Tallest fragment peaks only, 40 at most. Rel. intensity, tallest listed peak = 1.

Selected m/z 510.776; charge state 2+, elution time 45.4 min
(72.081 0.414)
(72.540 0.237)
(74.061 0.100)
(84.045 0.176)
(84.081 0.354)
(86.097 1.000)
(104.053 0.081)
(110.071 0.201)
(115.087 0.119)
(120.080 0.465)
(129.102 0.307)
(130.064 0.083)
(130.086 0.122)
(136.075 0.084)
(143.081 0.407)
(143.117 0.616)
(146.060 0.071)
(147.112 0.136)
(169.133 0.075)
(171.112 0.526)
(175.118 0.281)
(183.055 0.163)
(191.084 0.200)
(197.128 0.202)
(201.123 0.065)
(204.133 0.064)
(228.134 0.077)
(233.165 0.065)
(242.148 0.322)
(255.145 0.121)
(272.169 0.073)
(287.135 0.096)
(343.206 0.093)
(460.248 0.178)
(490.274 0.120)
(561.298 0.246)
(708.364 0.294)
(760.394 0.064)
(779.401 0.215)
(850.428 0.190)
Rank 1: GLAAFTGVER
Conf.: 0.99
Could also be: n/a
Formula: C45H73N13O14; Calculated monoisotopic mass: 1019.5400 Da; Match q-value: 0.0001; Taxon: Nitrospira moscoviensis; Measured neutral mass: 1019.537 Da; Order taken from the database: G1-L2, G7-E9
Matched peaks: {"175.118": "y1+", "708.364": "y6+", "779.401": "y7+", "850.428": "y8+", "171.112": "b2+", "242.148": "b3+", "460.248": "b5+", "561.298": "b6+", "287.135": "y2-NH3+", "143.117": "a2+", "115.087": "internal AA-CO", "143.081": "internal AA", "72.081": "Imm-V", "74.061": "Imm-T", "84.045": "Imm-E-H2O", "86.097": "Imm-L/I", "120.080": "Imm-F"}

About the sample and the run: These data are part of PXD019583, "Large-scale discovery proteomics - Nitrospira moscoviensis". The analysed material came from Nitrospira moscoviensis. enzyme=trypsin. Mass spectrometer: Q Exactive.